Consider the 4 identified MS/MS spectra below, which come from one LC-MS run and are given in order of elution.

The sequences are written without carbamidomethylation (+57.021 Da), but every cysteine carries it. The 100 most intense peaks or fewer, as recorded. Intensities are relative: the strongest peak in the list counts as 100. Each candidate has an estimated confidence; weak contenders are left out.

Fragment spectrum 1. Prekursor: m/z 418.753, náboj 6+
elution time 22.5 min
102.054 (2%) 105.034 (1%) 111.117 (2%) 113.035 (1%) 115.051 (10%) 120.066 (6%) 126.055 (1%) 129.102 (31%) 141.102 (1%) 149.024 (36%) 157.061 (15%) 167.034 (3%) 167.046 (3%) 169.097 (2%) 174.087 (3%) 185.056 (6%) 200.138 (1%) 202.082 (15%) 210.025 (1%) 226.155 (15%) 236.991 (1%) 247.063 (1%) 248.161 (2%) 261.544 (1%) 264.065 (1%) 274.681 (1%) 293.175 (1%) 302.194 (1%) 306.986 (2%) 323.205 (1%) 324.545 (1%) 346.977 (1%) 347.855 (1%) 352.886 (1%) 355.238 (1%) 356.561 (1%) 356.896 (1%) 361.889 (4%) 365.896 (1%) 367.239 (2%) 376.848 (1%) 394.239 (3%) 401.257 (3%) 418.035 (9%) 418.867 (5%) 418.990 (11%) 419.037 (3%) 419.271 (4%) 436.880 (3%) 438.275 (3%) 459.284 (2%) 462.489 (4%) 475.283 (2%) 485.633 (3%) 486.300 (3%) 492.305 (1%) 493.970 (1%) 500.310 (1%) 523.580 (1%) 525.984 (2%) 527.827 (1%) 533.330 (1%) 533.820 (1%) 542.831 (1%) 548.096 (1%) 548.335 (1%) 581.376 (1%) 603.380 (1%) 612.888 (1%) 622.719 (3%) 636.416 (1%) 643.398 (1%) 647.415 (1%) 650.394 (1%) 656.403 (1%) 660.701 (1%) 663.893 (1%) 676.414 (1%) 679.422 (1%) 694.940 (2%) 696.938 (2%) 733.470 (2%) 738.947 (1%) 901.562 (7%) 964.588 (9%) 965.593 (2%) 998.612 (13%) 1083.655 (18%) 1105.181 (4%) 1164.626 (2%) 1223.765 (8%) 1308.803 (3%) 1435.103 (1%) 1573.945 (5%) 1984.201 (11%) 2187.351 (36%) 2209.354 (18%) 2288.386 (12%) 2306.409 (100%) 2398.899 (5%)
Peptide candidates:
1. SNPPKPKGKPPAPKPASPKKNIKT (0.90)
Chemical formula: C114H195N33O30
Intensity explained: 45%
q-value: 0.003
Peak annotations:
* 120.066 = y1
* 248.161 = y2
* 475.283 = y4
* 603.380 = y5
* 302.194 = y5++
* 1083.655 = y10
* 361.889 = y10+++
* 1308.803 = y12
* 738.947 = y14++
* 1573.945 = y15
* 1984.201 = y19
* 2209.354 = y21
* 1105.181 = y21++
* 2306.409 = y22
* 202.082 = b2
* 102.054 = y1-H2O
* 533.330 = y10-H2O++
* 533.820 = y10-NH3++
* 2288.386 = y22-H2O
* 185.056 = b2-NH3
* 174.087 = a2
* 141.102 = int(PA-CO)
* 169.097 = int(PA)
* 226.155 = int(PK)
* 323.205 = int(PPK)
* 581.376 = int(PKKNI)
* 636.416 = int(PKPKGK)

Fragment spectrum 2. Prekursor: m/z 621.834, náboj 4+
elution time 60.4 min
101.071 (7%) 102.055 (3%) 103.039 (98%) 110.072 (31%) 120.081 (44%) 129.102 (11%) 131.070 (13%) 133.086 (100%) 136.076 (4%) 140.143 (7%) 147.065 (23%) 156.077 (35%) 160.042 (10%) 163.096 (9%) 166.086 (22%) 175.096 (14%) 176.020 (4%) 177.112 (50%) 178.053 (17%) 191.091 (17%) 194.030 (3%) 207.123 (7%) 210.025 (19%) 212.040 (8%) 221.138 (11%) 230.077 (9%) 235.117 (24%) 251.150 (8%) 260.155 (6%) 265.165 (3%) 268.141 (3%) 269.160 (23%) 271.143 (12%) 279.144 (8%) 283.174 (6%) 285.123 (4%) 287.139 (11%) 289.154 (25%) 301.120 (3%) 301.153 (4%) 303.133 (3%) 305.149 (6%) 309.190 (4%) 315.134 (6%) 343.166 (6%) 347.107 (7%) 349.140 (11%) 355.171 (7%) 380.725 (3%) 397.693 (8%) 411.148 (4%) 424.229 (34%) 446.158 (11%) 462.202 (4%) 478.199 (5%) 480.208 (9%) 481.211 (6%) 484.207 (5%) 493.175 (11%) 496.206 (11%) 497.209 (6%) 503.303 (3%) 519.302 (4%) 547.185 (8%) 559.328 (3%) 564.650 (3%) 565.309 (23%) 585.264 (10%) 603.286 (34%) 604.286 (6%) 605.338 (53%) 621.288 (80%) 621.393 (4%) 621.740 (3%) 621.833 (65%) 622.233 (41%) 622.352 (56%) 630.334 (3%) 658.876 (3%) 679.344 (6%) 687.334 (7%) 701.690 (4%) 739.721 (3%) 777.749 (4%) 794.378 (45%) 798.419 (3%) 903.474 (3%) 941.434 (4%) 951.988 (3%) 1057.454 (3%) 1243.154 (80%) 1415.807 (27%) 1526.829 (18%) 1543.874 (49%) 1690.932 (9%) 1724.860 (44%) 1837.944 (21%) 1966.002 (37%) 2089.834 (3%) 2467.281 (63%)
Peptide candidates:
1. (pyro)-QRSPLNDFQVLRGTELQHLLH (0.99)
Chemical formula: C110H174N34O32
Intensity explained: 32%
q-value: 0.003
Peak annotations:
* 156.077 = y1
* 269.160 = y2
* 519.302 = y4
* 260.155 = y4++
* 380.725 = y6++
* 658.876 = y11++
* 1415.807 = y12
* 1543.874 = y13
* 1690.932 = y14
* 903.474 = y15++
* 739.721 = y19+++
* 268.141 = b2
* 355.171 = b3
* 565.309 = b5
* 679.344 = b6
* 794.378 = b7
* 397.693 = b7++
* 941.434 = b8
* 798.419 = b14++
* 1724.860 = b15
* 1837.944 = b16
* 1966.002 = b17
* 701.690 = b18+++
* 251.150 = y2-H2O
* 630.334 = y5-NH3
* 1526.829 = y13-NH3
* 951.988 = y16-NH3++
* 621.833 = prec++++
* 101.071 = imm Q
* 102.055 = imm E
* 110.072 = imm H
* 120.081 = imm F

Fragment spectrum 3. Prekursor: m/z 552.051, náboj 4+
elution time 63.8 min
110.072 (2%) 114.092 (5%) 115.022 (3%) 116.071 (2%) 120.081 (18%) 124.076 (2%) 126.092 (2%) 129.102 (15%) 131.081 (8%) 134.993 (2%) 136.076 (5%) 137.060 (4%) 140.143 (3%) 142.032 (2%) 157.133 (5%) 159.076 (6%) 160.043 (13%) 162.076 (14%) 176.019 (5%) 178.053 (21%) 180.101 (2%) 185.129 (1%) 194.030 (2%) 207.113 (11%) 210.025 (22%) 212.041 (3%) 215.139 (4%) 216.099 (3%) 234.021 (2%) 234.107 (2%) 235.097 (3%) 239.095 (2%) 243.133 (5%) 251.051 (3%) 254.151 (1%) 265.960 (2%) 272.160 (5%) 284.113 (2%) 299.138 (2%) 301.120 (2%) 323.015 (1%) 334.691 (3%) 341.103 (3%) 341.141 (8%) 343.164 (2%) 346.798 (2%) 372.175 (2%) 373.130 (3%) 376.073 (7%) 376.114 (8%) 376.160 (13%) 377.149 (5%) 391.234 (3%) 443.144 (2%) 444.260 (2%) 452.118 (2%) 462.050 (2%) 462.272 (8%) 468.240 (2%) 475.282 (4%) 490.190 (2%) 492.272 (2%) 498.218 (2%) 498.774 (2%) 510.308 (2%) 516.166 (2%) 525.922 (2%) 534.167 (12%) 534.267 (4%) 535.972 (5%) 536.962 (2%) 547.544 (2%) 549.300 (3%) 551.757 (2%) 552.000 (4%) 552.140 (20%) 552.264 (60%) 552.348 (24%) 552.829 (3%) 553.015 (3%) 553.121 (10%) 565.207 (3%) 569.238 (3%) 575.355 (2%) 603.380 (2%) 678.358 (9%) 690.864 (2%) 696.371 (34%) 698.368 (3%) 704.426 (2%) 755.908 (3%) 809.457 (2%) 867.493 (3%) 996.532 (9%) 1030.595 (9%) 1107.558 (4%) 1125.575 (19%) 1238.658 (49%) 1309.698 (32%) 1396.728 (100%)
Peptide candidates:
1. SFKVSFLSALEEYTKKLNT (0.99)
Chemical formula: C102H161N23O31
Intensity explained: 48%
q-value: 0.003
Peak annotations:
* 234.107 = y2
* 475.282 = y4
* 603.380 = y5
* 704.426 = y6
* 867.493 = y7
* 996.532 = y8
* 498.774 = y8++
* 1125.575 = y9
* 1238.658 = y10
* 1309.698 = y11
* 1396.728 = y12
* 462.272 = b4
* 549.300 = b5
* 696.371 = b6
* 809.457 = b7
* 216.099 = y2-H2O
* 1107.558 = y9-H2O
* 444.260 = b4-H2O
* 678.358 = b6-H2O
* 207.113 = a2
* 547.544 = prec-H2O++++
* 131.081 = int(SA-CO)
* 157.133 = int(AL-CO)
* 159.076 = int(SA)
* 185.129 = int(AL)
* 215.139 = int(LE-CO)
* 243.133 = int(LE)
* 254.151 = int(LSA-H2O)
* 272.160 = int(LSA)
* 372.175 = int(LEE)
* 120.081 = imm F
* 136.076 = imm Y

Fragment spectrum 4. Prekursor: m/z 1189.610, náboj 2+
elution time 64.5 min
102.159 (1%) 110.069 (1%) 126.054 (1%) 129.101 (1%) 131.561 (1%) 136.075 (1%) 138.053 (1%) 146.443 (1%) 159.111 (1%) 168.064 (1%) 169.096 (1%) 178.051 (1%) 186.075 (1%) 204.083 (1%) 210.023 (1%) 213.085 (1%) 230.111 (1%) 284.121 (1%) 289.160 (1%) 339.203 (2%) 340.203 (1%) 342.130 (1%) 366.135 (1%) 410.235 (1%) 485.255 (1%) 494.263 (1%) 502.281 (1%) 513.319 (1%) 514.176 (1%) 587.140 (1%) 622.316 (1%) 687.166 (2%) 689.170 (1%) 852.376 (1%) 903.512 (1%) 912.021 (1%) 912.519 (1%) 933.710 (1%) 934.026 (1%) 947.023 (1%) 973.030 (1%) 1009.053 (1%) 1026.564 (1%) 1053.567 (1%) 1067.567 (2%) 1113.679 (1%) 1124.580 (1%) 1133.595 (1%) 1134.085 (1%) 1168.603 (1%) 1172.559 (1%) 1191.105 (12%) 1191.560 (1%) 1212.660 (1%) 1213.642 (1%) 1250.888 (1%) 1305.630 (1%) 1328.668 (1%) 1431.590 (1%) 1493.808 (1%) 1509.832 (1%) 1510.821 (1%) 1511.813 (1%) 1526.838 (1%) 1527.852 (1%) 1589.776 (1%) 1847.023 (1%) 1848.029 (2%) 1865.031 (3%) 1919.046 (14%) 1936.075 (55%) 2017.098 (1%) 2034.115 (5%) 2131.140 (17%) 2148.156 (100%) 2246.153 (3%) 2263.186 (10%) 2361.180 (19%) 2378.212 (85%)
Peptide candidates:
1. DDPDAPLQPVTPLQLFEGRRN (0.90)
Chemical formula: C104H164N30O34
Intensity explained: 83%
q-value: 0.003
Peak annotations:
* 289.160 = y2
* 502.281 = y4
* 1526.838 = y13
* 1865.031 = y16
* 1936.075 = y17
* 2148.156 = y19
* 2263.186 = y20
* 514.176 = b5
* 852.376 = b8
* 2246.153 = b20
* 485.255 = y4-NH3
* 1847.023 = y16-H2O
* 1919.046 = y17-NH3
* 2131.140 = y19-NH3
* 2378.212 = prec
* 169.096 = int(AP)
* 213.085 = int(DP)
* 339.203 = int(PLQ)
* 494.263 = int(PDAPL)
* 622.316 = int(PDAPLQ)
* 1527.852 = y13 13C

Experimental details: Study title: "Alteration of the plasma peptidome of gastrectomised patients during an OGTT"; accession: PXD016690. Biological source: Homo sapiens. Sample details: material: blood plasma; extract: acetonitrile precipitation and HLB solid-phase extraction (peptides). The analysis was done without digesting the sample with a protease. MS instrument: Q Exactive.